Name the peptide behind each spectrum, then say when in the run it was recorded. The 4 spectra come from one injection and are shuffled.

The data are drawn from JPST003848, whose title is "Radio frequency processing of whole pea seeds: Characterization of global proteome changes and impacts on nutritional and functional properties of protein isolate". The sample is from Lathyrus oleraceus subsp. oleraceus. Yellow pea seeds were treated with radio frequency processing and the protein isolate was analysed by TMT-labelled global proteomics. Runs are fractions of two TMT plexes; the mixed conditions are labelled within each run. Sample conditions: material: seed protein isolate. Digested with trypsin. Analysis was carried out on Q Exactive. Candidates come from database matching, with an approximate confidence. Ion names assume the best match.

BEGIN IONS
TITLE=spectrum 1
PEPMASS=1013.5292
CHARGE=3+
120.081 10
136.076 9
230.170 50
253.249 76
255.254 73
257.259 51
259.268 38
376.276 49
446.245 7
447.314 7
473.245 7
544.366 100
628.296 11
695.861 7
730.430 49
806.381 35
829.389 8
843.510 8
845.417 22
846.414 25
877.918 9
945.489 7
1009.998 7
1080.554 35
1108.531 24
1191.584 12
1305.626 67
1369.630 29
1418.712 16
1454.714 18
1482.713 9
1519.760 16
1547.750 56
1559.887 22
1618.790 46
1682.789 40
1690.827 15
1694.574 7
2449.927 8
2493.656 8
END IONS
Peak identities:
* 376.276 = y1 +K[TMT6plex]
* 447.314 = y2 +A
* 544.366 = y3 +P
* 730.430 = y5 +GE
* 843.510 = y6 +I
* 446.245 = b2 +[TMT6plex]-TD
* 846.414 = b5 +RED
* 945.489 = b6 +V
* 473.245 = b6^2+
* 628.296 = b8^2+ +YM[Oxidation]
* 1369.630 = b9 +N
* 1482.713 = b10 +I
* 806.381 = b11^2+ +E
* 1682.789 = b12 +A
* 829.389 = b5-NH3
* 1191.584 = b8-CH4SO
* 1305.626 = b9-CH4SO
* 1418.712 = b10-CH4SO
* 1547.750 = b11-CH4SO
* 1618.790 = b12-CH4SO
* 1454.714 = a10
* 136.076 = immonium Y
* 230.170 = tag ion
Potential peptides:
1. [TMT6plex]-TDREDVYM[Oxidation]NIEAALTDLIGEPAK[TMT6plex] | 0.99
tR = 89.9 min

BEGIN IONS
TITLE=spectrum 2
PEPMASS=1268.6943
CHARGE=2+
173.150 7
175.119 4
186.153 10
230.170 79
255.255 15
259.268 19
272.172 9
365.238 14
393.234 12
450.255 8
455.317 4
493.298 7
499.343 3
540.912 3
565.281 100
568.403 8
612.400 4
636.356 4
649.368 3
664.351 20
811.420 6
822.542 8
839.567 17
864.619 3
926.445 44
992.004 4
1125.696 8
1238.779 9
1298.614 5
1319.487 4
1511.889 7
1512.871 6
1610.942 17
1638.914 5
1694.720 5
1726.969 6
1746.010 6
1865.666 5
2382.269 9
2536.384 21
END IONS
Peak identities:
* 175.119 = y1 +R
* 272.172 = y2 +P
* 839.567 = y5 +PIK[TMT6plex]
* 1125.696 = y8 +ASQ
* 1238.779 = y9 +L
* 1610.942 = y13
* 393.234 = b1 +[TMT6plex]-Y
* 450.255 = b2 +G
* 565.281 = b3 +D
* 664.351 = b4 +V
* 811.420 = b5 +F
* 926.445 = b6 +D
* 1298.614 = b10
* 612.400 = y3-NH3
* 822.542 = y5-NH3
* 365.238 = a1
* 636.356 = a4
* 2536.384 = prec
* 455.317 = internal-K[TMT6plex]P
* 568.403 = internal-PIK[TMT6plex]
* 230.170 = tag ion
Potential peptides:
1. [TMT6plex]-YGDVFDVSGELASQPIK[TMT6plex]PR | 0.99
tR = 66.4 min

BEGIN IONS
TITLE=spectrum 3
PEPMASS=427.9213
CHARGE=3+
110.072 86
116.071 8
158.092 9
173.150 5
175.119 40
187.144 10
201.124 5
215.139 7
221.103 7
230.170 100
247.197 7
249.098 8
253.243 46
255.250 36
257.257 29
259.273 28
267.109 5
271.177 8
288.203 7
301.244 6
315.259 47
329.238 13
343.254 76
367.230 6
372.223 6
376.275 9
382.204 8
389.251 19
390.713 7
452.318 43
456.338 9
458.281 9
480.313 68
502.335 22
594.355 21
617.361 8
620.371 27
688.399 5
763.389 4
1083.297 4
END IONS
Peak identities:
* 175.119 = y1 +R
* 288.203 = y2 +L
* 389.251 = y3 +T
* 502.335 = y4 +I
* 617.361 = y5 +D
* 688.399 = y6 +A
* 343.254 = b1 +[TMT6plex]-I
* 480.313 = b2 +H
* 594.355 = b3 +N
* 390.713 = b5^2+ +AD
* 158.092 = y1-NH3
* 271.177 = y2-NH3
* 372.223 = y3-NH3
* 763.389 = b5-NH3
* 382.204 = b5-NH3^2+
* 315.259 = a1
* 452.318 = a2
* 187.144 = internal-IT-CO
* 215.139 = internal-IT
* 110.072 = immonium H
* 230.170 = tag ion
Potential peptides:
1. [TMT6plex]-IHNADITLR | 0.99
tR = 35.0 min

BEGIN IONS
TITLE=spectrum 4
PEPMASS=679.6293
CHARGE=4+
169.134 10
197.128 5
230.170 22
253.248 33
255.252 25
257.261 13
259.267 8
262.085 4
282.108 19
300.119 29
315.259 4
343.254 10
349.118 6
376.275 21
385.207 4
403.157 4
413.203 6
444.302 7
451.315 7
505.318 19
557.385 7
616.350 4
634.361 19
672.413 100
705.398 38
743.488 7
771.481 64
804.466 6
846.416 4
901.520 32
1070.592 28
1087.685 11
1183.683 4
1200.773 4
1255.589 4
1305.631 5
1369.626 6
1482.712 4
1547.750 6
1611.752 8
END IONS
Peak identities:
* 376.275 = y1 +K[TMT6plex]
* 505.318 = y2 +E
* 634.361 = y3 +E
* 705.398 = y4 +A
* 804.466 = y5 +V
* 901.520 = y6 +P
* 343.254 = b1 +[TMT6plex]-I
* 444.302 = b2 +T
* 557.385 = b3 +L
* 672.413 = b4 +D
* 771.481 = b5 +V
* 1070.592 = b8 +PSD
* 1183.683 = b9 +L
* 616.350 = y3-H2O
* 315.259 = a1
* 743.488 = a5
* 169.134 = internal-VP-CO
* 197.128 = internal-VP
* 262.085 = internal-NM[Oxidation]
* 282.108 = internal-PSD-H2O
* 300.119 = internal-PSD
* 349.118 = internal-SNM[Oxidation]
* 413.203 = internal-PSDL
* 230.170 = tag ion
Potential peptides:
1. [TMT6plex]-ITLDVPSDLVALSNM[Oxidation]PVAEEK[TMT6plex] | 0.99
Another precursor seems to contribute: [TMT6plex]-TDREDVYM[Oxidation]NIEAALTDLIGEPAK[TMT6plex]K[TMT6plex] (5+, m/z 679.97): b5 846.416, y6 1087.685, y7 1200.773, b8 1255.589, b9 1369.626, b10 1482.712, b11 1611.752
tR = 83.7 min